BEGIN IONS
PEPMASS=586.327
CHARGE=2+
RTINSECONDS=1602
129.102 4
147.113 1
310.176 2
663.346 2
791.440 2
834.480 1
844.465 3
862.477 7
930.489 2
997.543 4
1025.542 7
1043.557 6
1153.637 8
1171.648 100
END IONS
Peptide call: RLYTEKAYK (confidence 0.99)
Mods: none | Theoretical neutral mass: 1170.6397 Da | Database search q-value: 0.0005 | Species: Homo sapiens | Order not fixed by the main ion series: R1-E5
Peak identities:
147.113 → y(1)
310.176 → y(2)
663.346 → b(5)
791.440 → b(6)
862.477 → b(7)
1025.542 → b(8)
129.102 → y(1)-H2O
997.543 → y(8)-H2O
844.465 → b(7)-H2O
834.480 → a(7)
1171.648 → p

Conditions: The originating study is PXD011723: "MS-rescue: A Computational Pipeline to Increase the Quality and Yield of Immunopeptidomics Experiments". Species of origin: Homo sapiens. Digestion enzyme: none used. Note that the instrument was Orbitrap Fusion Lumos.